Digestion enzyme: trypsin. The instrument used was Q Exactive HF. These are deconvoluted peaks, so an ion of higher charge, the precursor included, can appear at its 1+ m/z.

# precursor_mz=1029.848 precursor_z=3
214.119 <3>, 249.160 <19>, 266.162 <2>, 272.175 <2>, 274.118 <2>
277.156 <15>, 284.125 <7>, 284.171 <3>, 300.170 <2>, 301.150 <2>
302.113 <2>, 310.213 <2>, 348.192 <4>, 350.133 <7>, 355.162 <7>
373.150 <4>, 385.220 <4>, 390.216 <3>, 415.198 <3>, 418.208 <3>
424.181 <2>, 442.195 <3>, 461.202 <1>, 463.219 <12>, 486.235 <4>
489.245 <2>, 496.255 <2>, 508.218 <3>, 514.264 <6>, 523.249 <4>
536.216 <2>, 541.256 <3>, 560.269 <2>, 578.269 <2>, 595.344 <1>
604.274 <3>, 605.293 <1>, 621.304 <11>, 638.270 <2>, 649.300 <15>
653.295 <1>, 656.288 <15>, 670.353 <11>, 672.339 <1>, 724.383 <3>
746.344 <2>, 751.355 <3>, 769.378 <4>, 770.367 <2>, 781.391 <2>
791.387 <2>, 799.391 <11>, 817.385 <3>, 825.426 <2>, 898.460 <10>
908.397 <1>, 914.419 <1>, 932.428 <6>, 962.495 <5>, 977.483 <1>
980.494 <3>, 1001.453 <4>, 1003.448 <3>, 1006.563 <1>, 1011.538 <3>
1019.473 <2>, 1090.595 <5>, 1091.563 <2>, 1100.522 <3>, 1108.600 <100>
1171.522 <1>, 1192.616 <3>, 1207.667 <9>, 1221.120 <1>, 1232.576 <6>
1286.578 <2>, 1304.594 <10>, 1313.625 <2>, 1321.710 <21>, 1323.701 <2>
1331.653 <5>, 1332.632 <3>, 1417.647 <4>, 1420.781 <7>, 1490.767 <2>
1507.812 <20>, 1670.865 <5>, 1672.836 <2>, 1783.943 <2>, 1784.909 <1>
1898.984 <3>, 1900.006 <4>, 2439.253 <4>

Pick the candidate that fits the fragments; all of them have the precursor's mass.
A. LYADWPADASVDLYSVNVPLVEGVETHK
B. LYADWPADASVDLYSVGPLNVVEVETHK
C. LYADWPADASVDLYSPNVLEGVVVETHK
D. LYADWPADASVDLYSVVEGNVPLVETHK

A; LYADWPADASVDLYSVNVPLVEGVETHK.

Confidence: very high
Ion assignments:
mz,ion
1108.600,y10
1321.710,y12
1507.812,y14
249.160,a2
277.156,b2
649.300,b5
463.219,b4
799.391,y7
621.304,a5
670.353,y6
898.460,y8
1304.594,b12
1207.667,y11
284.125,int PAD
1420.781,y13
350.133,int YAD
355.162,int PADA
932.428,b8
514.264,y4
1670.865,y15
1090.595,y10-H2O
2439.253,y23
373.150,int ADW
1417.647,b13
348.192,b3
385.220,y3
1011.538,y9
1898.984,y17
284.171,y2
817.385,b7
214.119,int VN
442.195,int PADAS
1003.448,b9
302.113,int DW
310.213,int VPL
301.150,int SVN
1091.563,y10-NH3
496.255,y4-H2O
1783.943,y16
536.216,int YADW
746.344,b6
781.391,y7-H2O
274.118,int DW-CO
1490.767,y14-NH3
1286.578,b12-H2O
266.162,y2-H2O
1171.522,b11-H2O
914.419,b8-H2O
595.344,y11-H2O++